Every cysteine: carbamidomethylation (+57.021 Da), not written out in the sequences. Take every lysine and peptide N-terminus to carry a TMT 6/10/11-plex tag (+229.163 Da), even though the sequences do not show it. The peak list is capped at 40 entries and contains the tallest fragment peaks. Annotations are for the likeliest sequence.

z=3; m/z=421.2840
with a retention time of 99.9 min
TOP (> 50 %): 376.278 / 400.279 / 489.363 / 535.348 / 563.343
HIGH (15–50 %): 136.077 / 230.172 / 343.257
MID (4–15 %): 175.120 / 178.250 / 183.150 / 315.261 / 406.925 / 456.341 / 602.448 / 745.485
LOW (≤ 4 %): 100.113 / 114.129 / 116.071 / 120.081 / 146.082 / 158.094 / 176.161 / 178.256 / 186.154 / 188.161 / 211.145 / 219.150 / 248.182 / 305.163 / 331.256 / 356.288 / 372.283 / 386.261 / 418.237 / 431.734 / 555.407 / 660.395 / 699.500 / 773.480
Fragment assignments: Y immonium at 136.077 | internal PL-CO at 183.150 | internal PL at 211.145 | whole tag at 230.172 | a1 at 315.261 | b1 at 343.257 | a2 at 372.283 | y1 at 376.278 | b2 at 400.279 | y2 at 489.363 | a3 at 535.348 | b3 at 563.343 | y3 at 602.448 | b4 at 660.395 | y4 at 699.500 | a5 at 745.485 | b5 at 773.480
Rank 1: LGYPLLK (prob. 0.99)
Molecular formula: C56[13C]8H106N10[15N]2O13; Calculated monoisotopic mass: 1260.8211 Da; Cleavages seen: 6 of 6; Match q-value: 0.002; Protein: Glycine--tRNA ligase alpha subunit (glyQ, B8FUJ1); Residues: 282-288; Observed mass: 1260.830 Da; Order taken from the database: none

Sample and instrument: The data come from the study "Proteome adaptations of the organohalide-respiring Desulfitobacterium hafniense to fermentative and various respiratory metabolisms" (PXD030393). In terms of species, the sample is from Desulfitobacterium hafniense DCB-2. Conditions of this sample: strain: DCB-2; material: cells; extract: OFF-Gel peptide fraction; fraction: 12. The enzyme used for digestion was trypsin. Mass spectrometer: Orbitrap Fusion Lumos. Fragmentation method: HCD.